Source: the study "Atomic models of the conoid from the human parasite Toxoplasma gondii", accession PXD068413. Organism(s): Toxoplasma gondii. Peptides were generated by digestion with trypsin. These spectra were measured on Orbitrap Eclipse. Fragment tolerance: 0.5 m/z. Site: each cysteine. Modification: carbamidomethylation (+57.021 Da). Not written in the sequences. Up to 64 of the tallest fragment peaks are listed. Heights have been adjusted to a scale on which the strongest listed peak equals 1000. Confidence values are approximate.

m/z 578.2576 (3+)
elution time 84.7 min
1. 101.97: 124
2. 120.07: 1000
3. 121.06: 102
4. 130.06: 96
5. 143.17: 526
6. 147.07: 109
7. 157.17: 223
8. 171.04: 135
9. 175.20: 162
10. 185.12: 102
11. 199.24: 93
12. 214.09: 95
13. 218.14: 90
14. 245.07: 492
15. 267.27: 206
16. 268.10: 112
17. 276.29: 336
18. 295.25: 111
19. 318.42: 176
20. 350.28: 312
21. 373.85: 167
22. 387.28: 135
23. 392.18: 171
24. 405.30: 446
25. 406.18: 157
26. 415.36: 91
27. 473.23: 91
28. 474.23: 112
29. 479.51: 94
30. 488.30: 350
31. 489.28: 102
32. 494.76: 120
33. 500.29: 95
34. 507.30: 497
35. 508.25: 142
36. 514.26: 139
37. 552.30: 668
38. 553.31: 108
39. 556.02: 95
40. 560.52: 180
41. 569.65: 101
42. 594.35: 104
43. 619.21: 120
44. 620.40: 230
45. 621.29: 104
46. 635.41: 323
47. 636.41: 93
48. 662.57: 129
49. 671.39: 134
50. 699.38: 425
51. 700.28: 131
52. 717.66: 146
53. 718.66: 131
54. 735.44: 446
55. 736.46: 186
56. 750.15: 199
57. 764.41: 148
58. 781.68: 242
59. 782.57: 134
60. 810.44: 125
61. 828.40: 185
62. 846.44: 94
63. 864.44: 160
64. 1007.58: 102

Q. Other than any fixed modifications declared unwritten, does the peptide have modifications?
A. Yes, this peptide has oxidation on M4 and oxidation on M11.

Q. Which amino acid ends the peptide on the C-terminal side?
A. The residue is arginine (R).

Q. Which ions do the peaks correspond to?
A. y1 = 175.20, y2 = 276.29, y3 = 405.30, y4 = 552.30, y5 = 699.38, y5 2+ = 350.28, y6 = 828.40, b4 = 415.36, y1-H2O = 157.17, y6-H2O = 810.44, a2 = 143.17, imm F = 120.07, y3 isotope = 406.18, y4 isotope = 553.31, y5 isotope = 700.28

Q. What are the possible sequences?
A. GLPM[Oxidation]FDLDEFM[Oxidation]ETR, very high

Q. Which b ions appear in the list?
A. b4.

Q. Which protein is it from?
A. Ubiquitin-like domain-containing protein (TGME49_278780, S8ESJ2), residues 118 to 131.

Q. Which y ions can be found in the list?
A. y1, y2, y3, y4, y5 and y6.